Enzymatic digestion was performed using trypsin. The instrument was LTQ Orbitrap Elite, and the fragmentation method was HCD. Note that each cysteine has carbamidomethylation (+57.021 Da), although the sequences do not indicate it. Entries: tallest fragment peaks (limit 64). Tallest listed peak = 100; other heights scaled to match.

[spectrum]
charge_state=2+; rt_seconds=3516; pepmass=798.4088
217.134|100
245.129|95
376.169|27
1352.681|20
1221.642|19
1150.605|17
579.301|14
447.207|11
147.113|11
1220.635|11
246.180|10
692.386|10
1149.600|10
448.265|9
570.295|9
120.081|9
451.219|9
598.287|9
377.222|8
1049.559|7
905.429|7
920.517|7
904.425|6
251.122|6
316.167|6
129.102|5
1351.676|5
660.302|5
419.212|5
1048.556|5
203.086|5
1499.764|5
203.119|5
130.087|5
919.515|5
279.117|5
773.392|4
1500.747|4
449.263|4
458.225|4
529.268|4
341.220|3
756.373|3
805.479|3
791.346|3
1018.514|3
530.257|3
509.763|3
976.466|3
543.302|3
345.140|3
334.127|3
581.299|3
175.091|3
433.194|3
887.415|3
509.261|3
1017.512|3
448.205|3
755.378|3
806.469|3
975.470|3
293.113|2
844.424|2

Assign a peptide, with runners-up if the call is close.
* PFMATENIIMAMVK | 99%

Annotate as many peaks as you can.
mz,ion
120.081,F immonium
129.102,y1-H2O
130.087,y1-NH3
147.113,y1
175.091,int(MA-CO)
203.086,int(MA)
217.134,a2
245.129,b2
246.180,y2
251.122,int(FM-CO)
279.117,int(FM)
316.167,int(IMA)
334.127,int(MAM)
341.220,int(NII)
345.140,int(TEN)
376.169,b3
377.222,y3
419.212,a4
433.194,int(MAMV)
447.207,b4
448.265,y4
458.225,int(TENI)
579.301,y5
692.386,y6
791.346,b7
805.479,y7
904.425,b8
905.429,b8 iso1
919.515,y8
1017.512,b9
1018.514,b9 iso1
1048.556,y9
1049.559,y9 iso1
1149.600,y10
1220.635,y11
1351.676,y12